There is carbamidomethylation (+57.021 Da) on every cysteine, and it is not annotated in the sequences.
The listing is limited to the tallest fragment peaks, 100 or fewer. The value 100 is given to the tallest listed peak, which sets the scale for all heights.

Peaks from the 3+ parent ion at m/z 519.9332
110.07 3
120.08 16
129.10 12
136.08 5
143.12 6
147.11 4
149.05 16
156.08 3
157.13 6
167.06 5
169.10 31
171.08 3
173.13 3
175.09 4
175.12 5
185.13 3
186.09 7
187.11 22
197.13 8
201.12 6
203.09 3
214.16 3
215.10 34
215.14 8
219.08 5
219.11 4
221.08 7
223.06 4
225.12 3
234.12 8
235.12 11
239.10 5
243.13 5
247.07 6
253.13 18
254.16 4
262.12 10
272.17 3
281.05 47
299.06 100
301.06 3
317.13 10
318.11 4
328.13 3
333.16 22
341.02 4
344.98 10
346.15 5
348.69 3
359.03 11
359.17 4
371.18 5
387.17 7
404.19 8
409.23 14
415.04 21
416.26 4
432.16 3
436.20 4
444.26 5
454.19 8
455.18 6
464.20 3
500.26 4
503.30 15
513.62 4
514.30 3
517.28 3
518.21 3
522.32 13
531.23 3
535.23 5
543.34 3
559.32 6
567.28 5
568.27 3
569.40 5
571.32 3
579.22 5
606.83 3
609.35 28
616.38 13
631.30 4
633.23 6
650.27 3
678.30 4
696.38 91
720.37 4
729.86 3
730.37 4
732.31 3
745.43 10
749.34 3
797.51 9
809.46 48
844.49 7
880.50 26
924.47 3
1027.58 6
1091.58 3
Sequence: VDMANFAISSIRPH
How sure: high
Mods: none
Elemental formula: C68H108N20O20S
Calculated monoisotopic mass: 1556.7769 Da
Mass error: +0.5 ppm
From protein: T-complex protein 11-like protein 1 (TCP11L1, Q9NUJ3)
Species: Homo sapiens
Fragment matches:
696.38: y6
809.46: y7
215.10: b2
609.35: y5
880.50: y8
187.11: a2
333.16: int. ANF
253.13: y2
120.08: Imm-F
409.23: y3
522.32: y4
235.12: y2-H2O
317.13: int. MAN
404.19: int. ANFA
1027.58: y9
346.15: b3
444.26: int. SSIR
678.30: b6
318.11: int. DMA
730.37: y13++ iso1
606.83: y11++
348.69: y6++
571.32: y10++
432.16: int. DMAN
531.23: b5
328.13: b3-H2O
110.07: Imm-H
732.31: b7-NH3
464.20: int. MANF
156.08: y1
749.34: b7
729.86: y13++
514.30: y9++

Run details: organism=Homo sapiens. How were the ions fragmented? By HCD.